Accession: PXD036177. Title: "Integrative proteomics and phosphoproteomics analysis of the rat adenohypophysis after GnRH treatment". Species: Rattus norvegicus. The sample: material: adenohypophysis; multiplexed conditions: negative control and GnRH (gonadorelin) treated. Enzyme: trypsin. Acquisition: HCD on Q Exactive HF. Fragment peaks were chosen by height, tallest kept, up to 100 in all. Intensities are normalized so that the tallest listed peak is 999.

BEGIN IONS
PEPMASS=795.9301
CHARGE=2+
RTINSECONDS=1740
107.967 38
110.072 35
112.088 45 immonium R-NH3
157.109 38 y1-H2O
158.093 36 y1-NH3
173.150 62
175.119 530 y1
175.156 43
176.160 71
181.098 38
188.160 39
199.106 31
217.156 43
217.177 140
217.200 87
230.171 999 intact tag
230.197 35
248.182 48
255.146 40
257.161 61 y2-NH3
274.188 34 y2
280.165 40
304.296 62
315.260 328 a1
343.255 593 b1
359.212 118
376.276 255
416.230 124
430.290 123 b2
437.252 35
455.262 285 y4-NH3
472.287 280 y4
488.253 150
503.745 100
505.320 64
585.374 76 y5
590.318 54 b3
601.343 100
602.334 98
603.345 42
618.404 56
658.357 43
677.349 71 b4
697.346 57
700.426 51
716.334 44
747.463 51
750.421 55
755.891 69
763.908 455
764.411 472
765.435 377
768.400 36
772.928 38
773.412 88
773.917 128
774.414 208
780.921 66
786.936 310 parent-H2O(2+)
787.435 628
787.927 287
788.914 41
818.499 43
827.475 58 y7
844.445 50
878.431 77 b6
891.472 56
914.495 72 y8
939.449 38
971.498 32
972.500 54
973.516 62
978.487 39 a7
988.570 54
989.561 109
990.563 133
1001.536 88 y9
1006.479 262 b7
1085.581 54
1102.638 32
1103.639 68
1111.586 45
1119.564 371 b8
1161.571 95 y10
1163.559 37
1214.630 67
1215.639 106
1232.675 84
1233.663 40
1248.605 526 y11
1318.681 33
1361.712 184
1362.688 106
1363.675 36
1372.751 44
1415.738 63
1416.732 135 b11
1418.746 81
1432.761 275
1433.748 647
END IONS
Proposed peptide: (+229.16)-ISC(+57.02)SSNQLPTVR
Assignment confidence: 99%
Modifications: a TMT 6/10/11-plex tag on the N-terminus and carbamidomethylation on C3; Molecular formula: C63[13C]4H116N19[15N]O22S; Theoretical neutral mass: 1589.8398 Da; Backbone bonds with an ion: 10 of 11; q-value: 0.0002; Neutral mass: 1589.846 Da; Residues whose order the peaks leave open: P9-T10
Probable second peptide in the scan: (+229.16)-EEIGNAQLEK(+229.16)/2 at m/z 794.95, with 376.276: y1, 488.253: b2, 505.320: y2, 601.343: b3, 618.404: y3, 658.357: b4, 971.498: b7, 988.570: y7